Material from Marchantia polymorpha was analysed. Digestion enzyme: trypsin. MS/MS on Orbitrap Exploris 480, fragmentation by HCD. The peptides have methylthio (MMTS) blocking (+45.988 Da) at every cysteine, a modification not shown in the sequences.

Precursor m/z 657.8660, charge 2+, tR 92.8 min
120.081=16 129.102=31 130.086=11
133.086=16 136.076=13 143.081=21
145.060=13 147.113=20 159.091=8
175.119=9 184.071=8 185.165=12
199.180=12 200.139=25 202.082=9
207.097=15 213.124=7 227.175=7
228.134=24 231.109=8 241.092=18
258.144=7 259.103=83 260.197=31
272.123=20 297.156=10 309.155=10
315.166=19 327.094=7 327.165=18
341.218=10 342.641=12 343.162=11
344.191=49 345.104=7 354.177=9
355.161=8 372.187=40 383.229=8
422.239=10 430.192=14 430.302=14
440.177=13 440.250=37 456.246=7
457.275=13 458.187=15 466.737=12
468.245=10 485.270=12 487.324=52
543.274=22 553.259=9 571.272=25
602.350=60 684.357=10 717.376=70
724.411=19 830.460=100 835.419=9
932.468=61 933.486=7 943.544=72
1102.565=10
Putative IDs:
1) GSNLLLDN(deam)GGILK - 99%
Theoretical neutral mass: 1313.7191 Da
Precursor mass error: -1.2 ppm
Share of listed intensity explained: 64%
Precursor neutral mass: 1313.717 Da
Peak annotations:
147.113 y1
260.197 y2
430.302 y4
487.324 y5
602.350 y6
717.376 y7
830.460 y8
943.544 y9
145.060 b2
259.103 b3
372.187 b4
485.270 b5
129.102 y1-18
130.086 y1-17
241.092 b3-18
354.177 b4-18
355.161 b4-17
468.245 b5-17
231.109 a3
344.191 a4
457.275 a5
184.071 SN-18 internal
199.180 LL-28 internal
200.139 NL-28 internal
202.082 SN internal
227.175 LL internal
228.134 NL internal
297.156 SNL-18 internal
315.166 SNL internal
341.218 NLL internal
343.162 N(deam)GGI internal
345.104 DN(deam)GG internal